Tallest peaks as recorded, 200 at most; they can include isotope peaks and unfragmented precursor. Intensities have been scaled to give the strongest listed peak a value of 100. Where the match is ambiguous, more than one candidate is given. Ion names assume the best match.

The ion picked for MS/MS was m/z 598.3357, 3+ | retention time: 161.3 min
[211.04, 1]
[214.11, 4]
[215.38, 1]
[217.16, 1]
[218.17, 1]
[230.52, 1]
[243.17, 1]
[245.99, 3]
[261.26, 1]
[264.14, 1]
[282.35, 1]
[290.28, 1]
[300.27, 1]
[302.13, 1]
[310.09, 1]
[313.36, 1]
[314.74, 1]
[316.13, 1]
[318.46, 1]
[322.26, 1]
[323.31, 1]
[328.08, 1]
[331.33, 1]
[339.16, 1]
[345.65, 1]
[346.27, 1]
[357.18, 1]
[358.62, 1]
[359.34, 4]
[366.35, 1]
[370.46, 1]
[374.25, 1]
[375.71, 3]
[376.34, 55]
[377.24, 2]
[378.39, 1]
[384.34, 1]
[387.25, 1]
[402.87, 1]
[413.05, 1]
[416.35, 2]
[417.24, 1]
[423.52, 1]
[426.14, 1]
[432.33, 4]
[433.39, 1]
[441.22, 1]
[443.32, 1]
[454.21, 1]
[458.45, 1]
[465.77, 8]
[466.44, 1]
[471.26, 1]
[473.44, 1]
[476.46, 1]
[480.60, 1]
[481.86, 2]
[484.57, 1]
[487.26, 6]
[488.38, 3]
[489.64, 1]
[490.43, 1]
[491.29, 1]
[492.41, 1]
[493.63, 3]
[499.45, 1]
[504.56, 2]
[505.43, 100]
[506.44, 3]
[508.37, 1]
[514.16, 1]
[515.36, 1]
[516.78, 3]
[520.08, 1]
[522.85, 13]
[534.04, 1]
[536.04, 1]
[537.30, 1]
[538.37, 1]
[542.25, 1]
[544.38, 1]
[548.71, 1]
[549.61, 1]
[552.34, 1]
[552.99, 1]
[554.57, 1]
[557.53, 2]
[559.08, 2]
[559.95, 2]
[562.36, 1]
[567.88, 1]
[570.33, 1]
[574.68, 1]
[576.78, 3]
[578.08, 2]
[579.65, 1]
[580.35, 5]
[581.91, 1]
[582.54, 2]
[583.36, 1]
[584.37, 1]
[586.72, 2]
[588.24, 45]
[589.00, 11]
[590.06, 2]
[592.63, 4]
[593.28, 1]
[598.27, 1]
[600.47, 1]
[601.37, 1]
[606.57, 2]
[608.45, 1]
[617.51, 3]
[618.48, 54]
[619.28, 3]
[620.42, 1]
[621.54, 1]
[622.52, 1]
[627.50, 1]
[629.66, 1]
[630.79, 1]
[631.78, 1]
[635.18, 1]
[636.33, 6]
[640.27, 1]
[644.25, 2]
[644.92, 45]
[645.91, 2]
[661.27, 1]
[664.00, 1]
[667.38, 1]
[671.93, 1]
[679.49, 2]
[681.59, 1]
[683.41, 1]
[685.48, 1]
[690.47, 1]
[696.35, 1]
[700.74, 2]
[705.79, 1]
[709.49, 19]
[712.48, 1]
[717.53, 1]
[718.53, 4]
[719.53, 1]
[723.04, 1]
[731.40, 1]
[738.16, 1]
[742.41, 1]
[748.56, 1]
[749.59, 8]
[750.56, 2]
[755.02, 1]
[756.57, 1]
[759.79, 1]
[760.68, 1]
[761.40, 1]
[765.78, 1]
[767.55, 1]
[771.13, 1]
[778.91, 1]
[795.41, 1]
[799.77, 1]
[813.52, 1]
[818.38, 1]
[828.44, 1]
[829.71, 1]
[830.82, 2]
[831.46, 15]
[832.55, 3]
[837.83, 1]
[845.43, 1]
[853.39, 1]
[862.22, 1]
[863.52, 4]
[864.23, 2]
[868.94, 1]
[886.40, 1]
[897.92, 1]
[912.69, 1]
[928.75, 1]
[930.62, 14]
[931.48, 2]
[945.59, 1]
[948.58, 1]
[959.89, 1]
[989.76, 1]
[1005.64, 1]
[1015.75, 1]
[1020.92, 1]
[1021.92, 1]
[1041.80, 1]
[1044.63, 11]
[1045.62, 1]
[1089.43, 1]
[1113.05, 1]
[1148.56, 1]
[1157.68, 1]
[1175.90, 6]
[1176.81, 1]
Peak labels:
y1-NH3	359.34
y1	376.34
y1 13C	377.24
b5++	416.35
y5++	432.33
b6++	465.77
y2	505.43
y2 13C	506.44
b7++	522.85
b8++	588.24
y3	618.48
y3 13C	619.28
b9++	644.92
b10++	709.49
b4	718.53
b4 13C	719.53
y4	749.59
y4 13C	750.56
b5	831.46
b5 13C	832.55
y5	863.52
b6	930.62
b6 13C	931.48
b7	1044.63
b7 13C	1045.62
Hits:
1) (tmt)-VEMEIVNMLEK(tmt) - 99%
Elemental formula: C73[13C]8H139N15[15N]2O23S2
Monoisotopic mass: 1791.9880 Da
Mass error: -1.5 ppm
Intensity explained: 71%
Bonds covered: 7 of 10
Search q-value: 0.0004
Protein: Tropomodulin-1 (Tmod1, P49813)
Measured neutral mass: 1791.985 Da
Residues whose order the peaks leave open: V1-E4

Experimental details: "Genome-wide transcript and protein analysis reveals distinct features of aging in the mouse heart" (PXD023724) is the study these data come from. Sampled organism(s): Mus musculus. The peptides result from digestion with trypsin. Acquired on Orbitrap Fusion with CID. Fragment m/z values are accurate only to about 0.5.